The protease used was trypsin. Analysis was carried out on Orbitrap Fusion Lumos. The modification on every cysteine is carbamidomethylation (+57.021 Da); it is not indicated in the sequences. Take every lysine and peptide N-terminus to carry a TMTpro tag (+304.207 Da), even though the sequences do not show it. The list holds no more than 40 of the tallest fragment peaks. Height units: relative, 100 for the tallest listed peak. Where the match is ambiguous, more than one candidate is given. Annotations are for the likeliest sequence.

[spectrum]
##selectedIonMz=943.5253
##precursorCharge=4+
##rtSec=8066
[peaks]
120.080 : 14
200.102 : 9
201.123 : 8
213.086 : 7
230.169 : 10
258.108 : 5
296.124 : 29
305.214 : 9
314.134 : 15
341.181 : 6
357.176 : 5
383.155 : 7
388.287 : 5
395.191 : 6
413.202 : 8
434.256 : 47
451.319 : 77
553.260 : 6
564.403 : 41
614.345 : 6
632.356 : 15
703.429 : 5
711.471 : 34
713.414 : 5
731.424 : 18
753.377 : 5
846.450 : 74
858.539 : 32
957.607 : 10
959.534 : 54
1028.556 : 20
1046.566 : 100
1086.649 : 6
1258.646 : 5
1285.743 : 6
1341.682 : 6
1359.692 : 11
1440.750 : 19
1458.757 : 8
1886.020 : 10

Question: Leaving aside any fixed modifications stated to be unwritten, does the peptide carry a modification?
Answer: Nope.

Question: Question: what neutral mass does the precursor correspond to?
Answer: A neutral mass of 3770.072 Da follows from (m/z − 1.00728) × 4.

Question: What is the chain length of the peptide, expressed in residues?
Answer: 29 residues.

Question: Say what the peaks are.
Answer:
451.319: y1 +K
564.403: y2 +L
711.471: y3 +F
858.539: y4 +F
957.607: y5 +V
1086.649: y6 +E
1285.743: y8 +AQ
434.256: b1 +E
632.356: b3 +PT
731.424: b4 +V
846.450: b5 +D
959.534: b6 +I
1046.566: b7 +S
1258.646: b9 +PD
1359.692: b10 +T
1458.757: b11 +V
614.345: b3-H2O
713.414: b4-H2O
1028.556: b7-H2O
1341.682: b10-H2O
1440.750: b11-H2O
703.429: a4
200.102: int AQ
201.123: int TV
213.086: int PD
258.108: int QE
296.124: int PDT-H2O
314.134: int PDT
357.176: int QEV
413.202: int PTVD
120.080: imm(F)
305.214: cleaved tag

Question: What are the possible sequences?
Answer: EPTVDISPDTVGTLSLIMLAQAQEVFFLK
ID confidence: confident
Runners-up: none close